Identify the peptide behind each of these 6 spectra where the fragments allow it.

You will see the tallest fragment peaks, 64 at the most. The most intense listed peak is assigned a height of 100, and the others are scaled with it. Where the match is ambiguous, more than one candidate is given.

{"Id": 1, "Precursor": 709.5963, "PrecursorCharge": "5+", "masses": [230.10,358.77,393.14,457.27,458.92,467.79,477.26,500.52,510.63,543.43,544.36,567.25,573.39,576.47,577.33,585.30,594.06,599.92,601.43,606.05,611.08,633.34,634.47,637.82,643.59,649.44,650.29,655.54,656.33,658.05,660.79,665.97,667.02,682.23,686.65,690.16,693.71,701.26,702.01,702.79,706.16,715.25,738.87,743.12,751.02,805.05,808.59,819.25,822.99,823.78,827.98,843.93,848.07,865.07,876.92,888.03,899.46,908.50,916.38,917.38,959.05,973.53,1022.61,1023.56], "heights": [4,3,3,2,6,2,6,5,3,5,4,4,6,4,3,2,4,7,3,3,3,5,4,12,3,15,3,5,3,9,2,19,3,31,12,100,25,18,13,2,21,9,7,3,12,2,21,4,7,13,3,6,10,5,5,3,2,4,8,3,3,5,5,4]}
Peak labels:
m/z 477.26: y2
m/z 576.47: y3
m/z 637.82: y7++ or b10-H2O+++
m/z 649.44: b11-H3PO4+++
m/z 665.97: y8++
m/z 682.23: b11+++
m/z 690.16: precursor-H3PO4^5
m/z 701.26: b6-H3PO4++ or y9++
m/z 715.25: b12+++
m/z 751.02: y10++
m/z 808.59: y11++
m/z 916.38: y6 or b10-H3PO4++
m/z 959.05: y14++
m/z 973.53: b11-H3PO4++
Peptide: [+229.1629]-K[+229.1629]ES[+79.9663]K[+229.1629]EEETSIDVAGK[+229.1629]PNEVTK[+229.1629]
Estimated confidence: likely, 70%
Other possibilities: [+229.1629]-K[+229.1629]ESK[+229.1629]EEETS[+79.9663]IDVAGK[+229.1629]PNEVTK[+229.1629] [unlikely, 20%]; [+229.1629]-K[+229.1629]ESK[+229.1629]EEET[+79.9663]SIDVAGK[+229.1629]PNEVTK[+229.1629] [unlikely, 5%]
Protein's organism: Homo sapiens

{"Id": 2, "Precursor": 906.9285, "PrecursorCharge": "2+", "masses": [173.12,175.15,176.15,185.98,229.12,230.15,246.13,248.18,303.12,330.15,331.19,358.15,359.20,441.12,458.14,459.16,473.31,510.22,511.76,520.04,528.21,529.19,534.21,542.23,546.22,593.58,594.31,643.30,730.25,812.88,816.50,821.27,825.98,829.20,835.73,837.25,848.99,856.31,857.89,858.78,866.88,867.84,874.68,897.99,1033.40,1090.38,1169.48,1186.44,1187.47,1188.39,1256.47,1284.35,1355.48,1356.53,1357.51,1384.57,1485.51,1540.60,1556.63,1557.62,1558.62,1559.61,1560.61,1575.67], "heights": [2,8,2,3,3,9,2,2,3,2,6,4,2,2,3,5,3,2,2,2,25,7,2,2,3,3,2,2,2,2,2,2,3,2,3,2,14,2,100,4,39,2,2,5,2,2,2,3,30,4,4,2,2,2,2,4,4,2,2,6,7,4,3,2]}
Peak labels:
m/z 175.15: y1
m/z 229.12: y2-NH3
m/z 230.15: b2++
m/z 246.13: y2
m/z 303.12: a1
m/z 331.19: b1
m/z 458.14: y4
m/z 459.16: b2
m/z 528.21: b3-H3PO4
m/z 594.31: y12++
m/z 816.50: y8
m/z 837.25: b6
m/z 857.89: precursor-H3PO4++
m/z 897.99: precursor-H2O++
m/z 1033.40: y10
m/z 1090.38: y11
m/z 1169.48: y12-H2O
m/z 1186.44: b10-H3PO4
m/z 1187.47: y12
m/z 1188.39: y12 isotope
m/z 1284.35: b10
m/z 1355.48: b11
m/z 1356.53: b12-H3PO4
m/z 1384.57: y14-H3PO4
m/z 1540.60: b14-H3PO4
Peptide: [+229.1629]-TQS[+79.9663]PGGC[+57.0215]SAEAVLAR
Estimated confidence: confident, 99%
Share of listed intensity explained: 60% | Protein's organism: Homo sapiens

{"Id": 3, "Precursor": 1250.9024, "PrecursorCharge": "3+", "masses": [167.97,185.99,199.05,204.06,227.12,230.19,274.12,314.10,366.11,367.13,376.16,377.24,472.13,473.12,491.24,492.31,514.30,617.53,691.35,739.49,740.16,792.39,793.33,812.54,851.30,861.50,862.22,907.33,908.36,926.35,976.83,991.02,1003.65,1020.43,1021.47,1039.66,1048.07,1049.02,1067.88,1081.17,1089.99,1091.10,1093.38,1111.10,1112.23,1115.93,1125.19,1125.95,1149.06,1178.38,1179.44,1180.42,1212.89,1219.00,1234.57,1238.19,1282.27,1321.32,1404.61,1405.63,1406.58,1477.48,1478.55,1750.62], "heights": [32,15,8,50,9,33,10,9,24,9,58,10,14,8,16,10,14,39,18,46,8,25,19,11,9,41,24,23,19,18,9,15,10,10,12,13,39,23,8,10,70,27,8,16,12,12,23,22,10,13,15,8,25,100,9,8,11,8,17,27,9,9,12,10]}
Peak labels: nothing assigned
Peptide: unassigned

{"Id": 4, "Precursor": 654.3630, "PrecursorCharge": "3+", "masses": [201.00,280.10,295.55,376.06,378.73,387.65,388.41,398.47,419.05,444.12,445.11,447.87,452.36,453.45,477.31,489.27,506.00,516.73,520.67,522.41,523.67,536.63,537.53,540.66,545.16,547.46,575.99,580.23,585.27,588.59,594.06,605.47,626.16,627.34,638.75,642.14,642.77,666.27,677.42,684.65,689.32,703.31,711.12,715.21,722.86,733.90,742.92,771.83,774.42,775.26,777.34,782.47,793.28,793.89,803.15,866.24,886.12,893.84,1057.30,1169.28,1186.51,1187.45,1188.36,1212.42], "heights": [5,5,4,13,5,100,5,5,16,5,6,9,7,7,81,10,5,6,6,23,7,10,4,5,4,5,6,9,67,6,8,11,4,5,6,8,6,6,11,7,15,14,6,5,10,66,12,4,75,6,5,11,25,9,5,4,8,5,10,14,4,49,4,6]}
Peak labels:
m/z 376.06: y1
m/z 387.65: y5++
m/z 477.31: y2
m/z 545.16: b9-H3PO4++
m/z 585.27: b9-H2O++
m/z 594.06: b10-H3PO4++ or b9++
m/z 642.77: b10++
m/z 677.42: y4
m/z 703.31: b5-H3PO4
m/z 733.90: b12-H2O++
m/z 742.92: b12++
m/z 774.42: y5
m/z 775.26: y5 isotope
m/z 793.28: b13++
m/z 1186.51: b10-H3PO4
m/z 1187.45: b9
m/z 1188.36: b9 isotope
Peptide: [+229.1629]-TVFS[+79.9663]GSVSIPSITK[+229.1629]
Estimated confidence: possible, 50%
Other possibilities: [+229.1629]-TVFSGS[+79.9663]VSIPSITK[+229.1629] [unlikely, 35%]; [+229.1629]-T[+79.9663]VFSGSVSIPSITK[+229.1629] [unlikely, 10%]; [+229.1629]-TVFSGSVS[+79.9663]IPSITK[+229.1629] [unlikely, 5%]
Protein's organism: Homo sapiens

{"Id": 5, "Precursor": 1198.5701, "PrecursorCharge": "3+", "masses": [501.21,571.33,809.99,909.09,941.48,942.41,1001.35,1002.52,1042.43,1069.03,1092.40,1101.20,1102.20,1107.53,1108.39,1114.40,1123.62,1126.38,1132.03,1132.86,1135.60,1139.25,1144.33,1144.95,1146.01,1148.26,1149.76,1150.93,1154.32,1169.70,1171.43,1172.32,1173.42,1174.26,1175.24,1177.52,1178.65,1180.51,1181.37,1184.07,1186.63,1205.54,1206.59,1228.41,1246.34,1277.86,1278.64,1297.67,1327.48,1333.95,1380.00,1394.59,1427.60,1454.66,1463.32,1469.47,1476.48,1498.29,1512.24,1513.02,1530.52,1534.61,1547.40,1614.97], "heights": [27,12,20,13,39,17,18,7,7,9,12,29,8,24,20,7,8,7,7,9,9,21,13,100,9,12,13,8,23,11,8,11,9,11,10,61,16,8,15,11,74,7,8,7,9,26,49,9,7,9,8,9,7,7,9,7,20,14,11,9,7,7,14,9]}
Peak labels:
m/z 501.21: b2
m/z 571.33: y5
m/z 809.99: b13++
m/z 909.09: b15++
m/z 941.48: y9
m/z 942.41: y9 isotope
m/z 1001.35: b7
m/z 1002.52: b7 isotope
m/z 1042.43: b18-H2O++
m/z 1101.20: b19++
m/z 1107.53: y11-H3PO4
m/z 1114.40: b8
m/z 1126.38: y21++
m/z 1135.60: b20-H2O++
m/z 1144.95: b20++
m/z 1205.54: y11
m/z 1228.41: b9
m/z 1277.86: b23-H3PO4++
m/z 1327.48: b23++
m/z 1394.59: y14-H3PO4
m/z 1454.66: b26++
m/z 1463.32: b27-H3PO4++
m/z 1512.24: b27++
m/z 1547.40: y30++
Peptide: [+229.1629]-RDPSSNDINGGM[+15.9949]EPTPSTVSTPS[+79.9663]PSADLLGLR
Estimated confidence: probable, 95%
Share of listed intensity explained: 42% | Protein's organism: Homo sapiens

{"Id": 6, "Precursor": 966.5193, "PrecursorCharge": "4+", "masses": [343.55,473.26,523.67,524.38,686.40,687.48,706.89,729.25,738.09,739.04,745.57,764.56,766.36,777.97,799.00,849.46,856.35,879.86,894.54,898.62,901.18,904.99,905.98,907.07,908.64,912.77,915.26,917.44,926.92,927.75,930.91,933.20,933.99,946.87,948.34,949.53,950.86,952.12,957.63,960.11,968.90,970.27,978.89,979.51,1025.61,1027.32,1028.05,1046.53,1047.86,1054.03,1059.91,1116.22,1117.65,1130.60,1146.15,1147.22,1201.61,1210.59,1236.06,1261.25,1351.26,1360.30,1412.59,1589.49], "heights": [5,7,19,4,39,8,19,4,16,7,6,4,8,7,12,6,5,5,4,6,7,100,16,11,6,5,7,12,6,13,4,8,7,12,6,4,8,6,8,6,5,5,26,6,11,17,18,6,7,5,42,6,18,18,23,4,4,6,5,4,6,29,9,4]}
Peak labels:
m/z 473.26: y2
m/z 523.67: b6-H3PO4++
m/z 686.40: b2
m/z 687.48: b2 isotope
m/z 706.89: y11++
m/z 738.09: b10-H3PO4++
m/z 799.00: y13++
m/z 904.99: y15++
m/z 915.26: b14-H3PO4++
m/z 978.89: b15-H3PO4++
m/z 1025.61: y17++
m/z 1028.05: b15++ or b16-H3PO4++
m/z 1046.53: b6-H3PO4
m/z 1059.91: y28+++
m/z 1117.65: y19++
m/z 1146.15: y20++
m/z 1210.59: y21++
m/z 1261.25: y22++
m/z 1360.30: y24++
m/z 1412.59: y11
m/z 1589.49: y28++
Peptide: [+229.1629]-VK[+229.1629]PPPS[+79.9663]PTTEGPSLQPDLAPEEAAGTQRPK[+229.1629]
Estimated confidence: probable, 95%
Share of listed intensity explained: 58% | Protein's organism: Homo sapiens

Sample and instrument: This sample is of Homo sapiens origin. The study asks how the liver proteome and phosphoproteome change when chronic hepatitis C is treated with direct-acting antivirals. Paired liver biopsies from 8 patients, taken before and immediately after treatment, were TMT-labelled and analysed for global proteins and phosphopeptides. Run on Orbitrap Fusion. Fragment m/z values are accurate only to about 0.5.